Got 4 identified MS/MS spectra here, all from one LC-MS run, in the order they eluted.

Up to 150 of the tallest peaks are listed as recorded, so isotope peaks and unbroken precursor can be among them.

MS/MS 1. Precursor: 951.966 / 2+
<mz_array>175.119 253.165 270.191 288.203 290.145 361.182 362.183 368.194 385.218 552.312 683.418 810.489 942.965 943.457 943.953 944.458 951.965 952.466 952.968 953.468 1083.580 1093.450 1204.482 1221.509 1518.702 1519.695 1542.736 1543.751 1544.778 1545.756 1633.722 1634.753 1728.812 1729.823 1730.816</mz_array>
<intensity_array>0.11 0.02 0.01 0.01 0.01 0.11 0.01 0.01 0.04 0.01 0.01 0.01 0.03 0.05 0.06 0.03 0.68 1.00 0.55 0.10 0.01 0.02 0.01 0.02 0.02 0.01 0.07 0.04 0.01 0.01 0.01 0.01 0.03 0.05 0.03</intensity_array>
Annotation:
* 175.119 = y1+ +R
* 290.145 = y2+ +D
* 361.182 = y3+ +A
* 1093.450 = y11+
* 1221.509 = y12+ +Q
* 1518.702 = y15+ +LAL
* 1633.722 = y16+ +D
* 270.191 = b2+ +IR
* 385.218 = b3+ +D
* 810.489 = b7+
* 1542.736 = b15+
* 1728.812 = b17+ +AD
* 1204.482 = y12-NH3+
* 253.165 = b2-NH3+
* 368.194 = b3-NH3+
* 552.312 = b5-NH3+
* 942.965 = precursor-H2O++
* 943.457 = precursor-NH3++
* 951.965 = precursor++
* 362.183 = y3+ 13C
* 943.953 = precursor-NH3++ 13C
* 944.458 = precursor-NH3++ 13C2
* 952.466 = precursor++ 13C
* 952.968 = precursor++ 13C2
* 953.468 = precursor++ 13C3
* 1519.695 = y15+ 13C
* 1543.751 = b15+ 13C
* 1729.823 = b17+ 13C
* 1730.816 = b17+ 13C2
Hits:
1. IRDLALQSANGSNSDADR - 0.90
Elemental formula: C75H127N27O31
Calculated monoisotopic mass: 1901.9191 Da
Protein: B-type flagellin (fliC, P72151)

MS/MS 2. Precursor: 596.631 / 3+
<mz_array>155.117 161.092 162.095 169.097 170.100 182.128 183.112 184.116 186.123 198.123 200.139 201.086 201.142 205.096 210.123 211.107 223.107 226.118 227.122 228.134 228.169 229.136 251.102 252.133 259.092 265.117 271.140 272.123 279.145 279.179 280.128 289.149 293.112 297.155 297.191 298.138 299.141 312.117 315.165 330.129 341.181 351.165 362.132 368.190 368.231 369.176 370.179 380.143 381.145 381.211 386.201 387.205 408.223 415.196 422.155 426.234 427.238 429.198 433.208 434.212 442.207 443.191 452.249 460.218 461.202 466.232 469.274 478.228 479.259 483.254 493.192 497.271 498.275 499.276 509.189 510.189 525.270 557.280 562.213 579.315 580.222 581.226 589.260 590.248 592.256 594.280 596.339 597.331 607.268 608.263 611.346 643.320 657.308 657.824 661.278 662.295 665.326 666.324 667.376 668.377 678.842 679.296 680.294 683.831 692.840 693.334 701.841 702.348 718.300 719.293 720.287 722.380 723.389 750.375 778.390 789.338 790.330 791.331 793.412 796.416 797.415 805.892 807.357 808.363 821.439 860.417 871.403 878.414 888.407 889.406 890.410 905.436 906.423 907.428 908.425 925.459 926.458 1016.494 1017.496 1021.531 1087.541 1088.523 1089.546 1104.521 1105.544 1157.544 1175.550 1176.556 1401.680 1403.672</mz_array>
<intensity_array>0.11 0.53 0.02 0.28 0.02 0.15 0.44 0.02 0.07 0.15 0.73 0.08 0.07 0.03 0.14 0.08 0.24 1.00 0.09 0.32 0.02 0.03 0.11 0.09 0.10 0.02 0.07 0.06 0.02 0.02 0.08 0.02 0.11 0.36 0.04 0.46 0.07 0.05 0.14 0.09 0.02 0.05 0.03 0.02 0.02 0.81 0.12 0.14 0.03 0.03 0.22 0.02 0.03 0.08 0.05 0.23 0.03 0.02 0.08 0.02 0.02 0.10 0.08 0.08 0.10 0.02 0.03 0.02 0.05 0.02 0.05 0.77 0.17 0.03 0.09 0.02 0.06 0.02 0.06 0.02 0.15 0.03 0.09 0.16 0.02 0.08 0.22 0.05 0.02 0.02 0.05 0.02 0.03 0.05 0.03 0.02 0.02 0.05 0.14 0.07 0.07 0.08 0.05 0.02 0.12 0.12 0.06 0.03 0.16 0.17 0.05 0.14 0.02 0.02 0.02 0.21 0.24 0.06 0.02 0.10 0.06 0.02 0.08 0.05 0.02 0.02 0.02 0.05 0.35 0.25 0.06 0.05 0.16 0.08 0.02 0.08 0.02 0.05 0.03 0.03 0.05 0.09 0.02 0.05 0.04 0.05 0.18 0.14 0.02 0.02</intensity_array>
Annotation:
* 161.092 = y2+ +AA
* 289.149 = y3+ +Q
* 386.201 = y4+ +P
* 657.308 = y7+ +AEA
* 228.134 = b2+ +QV
* 315.165 = b3+ +S
* 478.228 = b4+ +Y
* 607.268 = b5+ +E
* 807.357 = b7+ +EA
* 906.423 = b8+ +V
* 666.324 = b12++
* 701.841 = b13++ +A
* 750.375 = b14++ +P
* 271.140 = y3-H2O+
* 272.123 = y3-NH3+
* 368.190 = y4-H2O+
* 369.176 = y4-NH3+
* 210.123 = b2-H2O+
* 211.107 = b2-NH3+
* 297.155 = b3-H2O+
* 298.138 = b3-NH3+
* 460.218 = b4-H2O+
* 461.202 = b4-NH3+
* 589.260 = b5-H2O+
* 590.248 = b5-NH3+
* 718.300 = b6-H2O+
* 719.293 = b6-NH3+
* 789.338 = b7-H2O+
* 790.330 = b7-NH3+
* 888.407 = b8-H2O+
* 1016.494 = b9-H2O+
* 557.280 = b10-H2O++
* 692.840 = b13-H2O++
* 805.892 = b15-NH3++
* 200.139 = a2+
* 169.097 = internal PA
* 198.123 = internal PQ-CO
* 201.086 = internal EA
* 223.107 = internal SY-CO
* 226.118 = internal PQ
* 228.169 = internal VK
* 251.102 = internal SY
* 259.092 = internal EE
* 265.117 = internal YE-CO
* 293.112 = internal YE
* 297.191 = internal KPA
* 312.117 = internal EEA-H2O
* 330.129 = internal EEA
* 362.132 = internal SYE-H2O
* 380.143 = internal SYE
* 422.155 = internal YEE
* 426.234 = internal KPAE
* 429.198 = internal EEAV
* 493.192 = internal YEEA
* 509.189 = internal SYEE
* 162.095 = y2+ 13C
* 170.100 = internal PA 13C
* 201.142 = a2+ 13C
* 227.122 = internal PQ 13C
* 229.136 = b2+ 13C
* 299.141 = b3-NH3+ 13C
* 370.179 = y4-NH3+ 13C
* 381.145 = internal SYE 13C
* 387.205 = y4+ 13C
* 427.238 = internal KPAE 13C
* 510.189 = internal SYEE 13C
* 702.348 = b13++ 13C
* 791.331 = b7-NH3+ 13C
* 808.363 = b7+ 13C
* 889.406 = b8-H2O+ 13C
* 890.410 = b8-H2O+ 13C2
* 907.428 = b8+ 13C
* 908.425 = b8+ 13C2
* 1017.496 = b9-H2O+ 13C
Hits:
1. QVSYEEAVKPAEAPQAA - 0.99
Elemental formula: C78H122N20O28
Calculated monoisotopic mass: 1786.8737 Da
Protein: Trigger factor (tig, Q9I2U2)

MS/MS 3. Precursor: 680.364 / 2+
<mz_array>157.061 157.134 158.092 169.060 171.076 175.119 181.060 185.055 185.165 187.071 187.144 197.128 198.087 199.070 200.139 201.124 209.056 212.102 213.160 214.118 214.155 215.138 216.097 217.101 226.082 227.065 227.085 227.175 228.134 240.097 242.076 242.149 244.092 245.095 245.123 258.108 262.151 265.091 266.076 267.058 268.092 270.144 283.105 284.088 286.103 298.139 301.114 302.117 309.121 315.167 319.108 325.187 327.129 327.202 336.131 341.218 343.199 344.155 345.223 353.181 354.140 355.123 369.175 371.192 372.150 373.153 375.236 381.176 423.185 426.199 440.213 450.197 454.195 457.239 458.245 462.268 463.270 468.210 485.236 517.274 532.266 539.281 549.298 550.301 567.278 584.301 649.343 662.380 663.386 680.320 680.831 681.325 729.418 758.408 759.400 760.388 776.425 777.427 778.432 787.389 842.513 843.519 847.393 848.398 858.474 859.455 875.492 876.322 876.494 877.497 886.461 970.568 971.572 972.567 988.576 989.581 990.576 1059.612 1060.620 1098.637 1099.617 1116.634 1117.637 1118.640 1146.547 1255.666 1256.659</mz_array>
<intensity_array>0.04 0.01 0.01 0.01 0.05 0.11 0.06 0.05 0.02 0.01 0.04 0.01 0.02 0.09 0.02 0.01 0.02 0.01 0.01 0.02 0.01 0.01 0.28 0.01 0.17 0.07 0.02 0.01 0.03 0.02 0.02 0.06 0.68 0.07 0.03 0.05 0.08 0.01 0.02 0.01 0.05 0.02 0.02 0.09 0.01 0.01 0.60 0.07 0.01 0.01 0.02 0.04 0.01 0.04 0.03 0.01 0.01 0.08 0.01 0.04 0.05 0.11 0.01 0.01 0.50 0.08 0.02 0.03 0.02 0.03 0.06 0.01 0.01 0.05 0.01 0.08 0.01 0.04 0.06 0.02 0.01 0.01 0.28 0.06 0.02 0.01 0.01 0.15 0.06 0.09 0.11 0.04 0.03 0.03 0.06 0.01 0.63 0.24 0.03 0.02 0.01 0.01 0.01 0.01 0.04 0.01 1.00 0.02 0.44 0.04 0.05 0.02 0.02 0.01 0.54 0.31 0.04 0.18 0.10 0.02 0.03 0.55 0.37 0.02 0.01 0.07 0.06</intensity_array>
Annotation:
* 175.119 = y1+ +R
* 262.151 = y2+ +S
* 375.236 = y3+ +I
* 462.268 = y4+ +S
* 549.298 = y5+ +S
* 662.380 = y6+ +I
* 776.425 = y7+ +N
* 875.492 = y8+ +V
* 988.576 = y9+ +I
* 1059.612 = y10+ +A
* 1116.634 = y11+ +G
* 244.092 = b2+ +NE
* 301.114 = b3+ +G
* 372.150 = b4+ +A
* 485.236 = b5+ +I
* 584.301 = b6+ +V
* 158.092 = y1-NH3+
* 245.123 = y2-NH3+
* 532.266 = y5-NH3+
* 758.408 = y7-H2O+
* 759.400 = y7-NH3+
* 858.474 = y8-NH3+
* 970.568 = y9-H2O+
* 1099.617 = y11-NH3+
* 226.082 = b2-H2O+
* 227.065 = b2-NH3+
* 283.105 = b3-H2O+
* 284.088 = b3-NH3+
* 354.140 = b4-H2O+
* 355.123 = b4-NH3+
* 468.210 = b5-NH3+
* 567.278 = b6-NH3+
* 216.097 = a2+
* 344.155 = a4+
* 457.239 = a5+
* 169.060 = internal EG-H2O
* 185.165 = internal IV-CO
* 187.071 = internal EG
* 200.139 = internal NI-CO
* 201.124 = internal IS
* 213.160 = internal IV
* 214.118 = internal VN
* 228.134 = internal NI
* 240.097 = internal EGA-H2O
* 242.149 = internal GAI
* 258.108 = internal EGA
* 315.167 = internal NIS
* 327.202 = internal IVN
* 341.218 = internal GAIV
* 371.192 = internal EGAI
* 217.101 = a2+ 13C
* 227.085 = b2-H2O+ 13C
* 245.095 = b2+ 13C
* 302.117 = b3+ 13C
* 373.153 = b4+ 13C
* 458.245 = a5+ 13C
* 463.270 = y4+ 13C
* 550.301 = y5+ 13C
* 663.386 = y6+ 13C
* 777.427 = y7+ 13C
* 778.432 = y7+ 13C2
* 876.494 = y8+ 13C
* 877.497 = y8+ 13C2
* 971.572 = y9-H2O+ 13C
* 972.567 = y9-H2O+ 13C2
* 989.581 = y9+ 13C
* 990.576 = y9+ 13C2
* 1060.620 = y10+ 13C
* 1117.637 = y11+ 13C
* 1118.640 = y11+ 13C2
Hits:
1. NEGAIVNISSISR - 0.99
Elemental formula: C56H98N18O21
Calculated monoisotopic mass: 1358.7154 Da

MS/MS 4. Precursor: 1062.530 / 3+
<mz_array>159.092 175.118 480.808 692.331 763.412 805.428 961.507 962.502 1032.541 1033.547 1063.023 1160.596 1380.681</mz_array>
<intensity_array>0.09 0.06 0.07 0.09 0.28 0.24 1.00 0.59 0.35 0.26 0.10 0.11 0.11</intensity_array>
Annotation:
* 175.118 = y1+ +R
* 763.412 = y7+
* 961.507 = y9+ +PT
* 1032.541 = y10+ +A
* 1160.596 = y11+ +Q
* 1380.681 = y13+ +GY
* 692.331 = b6+
* 159.092 = imm. W
* 962.502 = y9+ 13C
* 1033.547 = y10+ 13C
Hits:
1. LSYEQAIANKPAFDWAGYQAPTPSFTGVR - 0.90
Elemental formula: C147H213N37O43
Calculated monoisotopic mass: 3184.5618 Da
Protein: Methionine synthase (metH, Q9I2Q2)

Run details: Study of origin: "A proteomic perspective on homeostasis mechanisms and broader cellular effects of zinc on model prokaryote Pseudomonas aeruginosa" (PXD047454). The sample was obtained from Pseudomonas aeruginosa PAO1. The sample: material: cells; medium: M9 minimal medium; time: 16 h (mid-log phase). The digestion used trypsin. Instrument: Q Exactive.